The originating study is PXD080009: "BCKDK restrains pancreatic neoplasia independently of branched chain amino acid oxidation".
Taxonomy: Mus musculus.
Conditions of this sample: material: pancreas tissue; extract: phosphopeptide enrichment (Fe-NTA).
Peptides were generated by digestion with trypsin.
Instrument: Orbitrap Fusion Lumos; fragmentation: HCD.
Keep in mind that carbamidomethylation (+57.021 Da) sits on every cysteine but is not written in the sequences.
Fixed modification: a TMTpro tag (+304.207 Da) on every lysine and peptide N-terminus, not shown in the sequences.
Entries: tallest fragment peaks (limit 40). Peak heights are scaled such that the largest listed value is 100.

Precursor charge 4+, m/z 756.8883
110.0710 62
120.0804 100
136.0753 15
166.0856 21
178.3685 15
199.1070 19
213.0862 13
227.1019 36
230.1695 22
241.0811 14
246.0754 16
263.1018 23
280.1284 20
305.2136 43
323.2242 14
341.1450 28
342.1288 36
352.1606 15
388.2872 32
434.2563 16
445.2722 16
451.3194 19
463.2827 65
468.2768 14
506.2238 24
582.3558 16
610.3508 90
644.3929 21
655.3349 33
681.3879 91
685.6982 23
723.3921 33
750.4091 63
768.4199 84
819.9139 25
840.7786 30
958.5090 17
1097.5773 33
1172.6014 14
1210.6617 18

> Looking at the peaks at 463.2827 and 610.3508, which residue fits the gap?
A gap of 147.0681 fits phenylalanine (F), residue mass 147.0684.

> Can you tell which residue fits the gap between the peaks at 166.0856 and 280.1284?
The separation is 114.0428, consistent with asparagine (N) at residue mass 114.0429.

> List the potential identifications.
GTFASLSELHCDKLHVDPENF, 99%

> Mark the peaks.
imm(H) = 110.0710; imm(F) = 120.0804; y1 = 166.0856; PE-CO internal = 199.1070; DP internal = 213.0862; PE internal = 227.1019; y2-NH3 = 263.1018; y2 = 280.1284; intact tag = 305.2136; PEN internal = 341.1450; DPE internal = 342.1288; HVD internal = 352.1606; b2-H2O = 445.2722; b2 = 463.2827; y4 = 506.2238; a3 = 582.3558; b3 = 610.3508; b4 = 681.3879; b13+++ = 685.6982; b14+++ = 723.3921; b5-H2O = 750.4091; b5 = 768.4199; b8 = 1097.5773; b9 = 1210.6617

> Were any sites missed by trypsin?
Uncut after K13; total 1.

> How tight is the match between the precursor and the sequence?
The calculated m/z is 756.8900, so the error is -2.2 ppm.

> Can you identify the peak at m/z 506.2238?
The m/z 506.2238 peak is y4, meaning the last 4 residues (PENF), charge 1+.

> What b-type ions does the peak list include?
b2, b3, b4, b5, b8, b9, b13 and b14.